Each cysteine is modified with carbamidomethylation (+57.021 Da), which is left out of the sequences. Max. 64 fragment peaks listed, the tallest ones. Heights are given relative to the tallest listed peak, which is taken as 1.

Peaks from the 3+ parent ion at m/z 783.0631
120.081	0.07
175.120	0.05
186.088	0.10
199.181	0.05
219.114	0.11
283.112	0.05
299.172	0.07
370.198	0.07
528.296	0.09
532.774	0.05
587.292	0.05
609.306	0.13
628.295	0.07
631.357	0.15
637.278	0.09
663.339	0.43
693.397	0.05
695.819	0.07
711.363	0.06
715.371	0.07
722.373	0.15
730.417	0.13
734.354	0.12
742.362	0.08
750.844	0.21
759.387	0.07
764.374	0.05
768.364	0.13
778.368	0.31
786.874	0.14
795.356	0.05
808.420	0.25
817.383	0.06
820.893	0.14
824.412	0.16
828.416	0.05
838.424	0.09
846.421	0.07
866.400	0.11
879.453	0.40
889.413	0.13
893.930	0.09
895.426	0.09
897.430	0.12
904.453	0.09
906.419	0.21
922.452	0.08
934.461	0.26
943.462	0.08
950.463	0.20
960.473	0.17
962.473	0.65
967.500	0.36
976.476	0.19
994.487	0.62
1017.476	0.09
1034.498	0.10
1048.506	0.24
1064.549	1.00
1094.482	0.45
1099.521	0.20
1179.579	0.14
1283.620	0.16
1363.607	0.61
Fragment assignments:
immonium F 120.081
b2 219.114
y10++ 532.774
y5 609.306
int. PKLEQD 711.363
b14++ 734.354
y9-NH3 950.463
y9 967.500
y10 1064.549
y11 1179.579
b12 1283.620
Proposed sequence: FAAPPKLEQDADPSASIMSLMK [90%]
Modified residues: none | Elemental formula: C103H167N25O33S2 | Calculated monoisotopic mass: 2346.1600 Da | Error: +3.2 ppm | Explained intensity: 22% | Cleavages seen: 6 of 21 | Protein match: Calcyclin binding protein, putative (BN1205_107240, B9PZD2) | Residues: 203-224 | Stretches of unproven order: F1-A2, A3-A11, A15-I17, M18-K22

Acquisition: Organisms in this study: Homo sapiens and Toxoplasma gondii RH. Conditions of this sample: strain: RH AP2XII-1 mAID / AP2XI-2 mAID; material: infected human foreskin fibroblast cells; genotype: AP2XII-1 and AP2XI-2 conditional double knockdown (auxin-inducible degron); treatment: indole-3-acetic acid (AP2 depletion); time: 48 h; medium: DMEM with 10% fetal bovine serum. The digesting enzyme was trypsin. Instrument used: Q Exactive HF.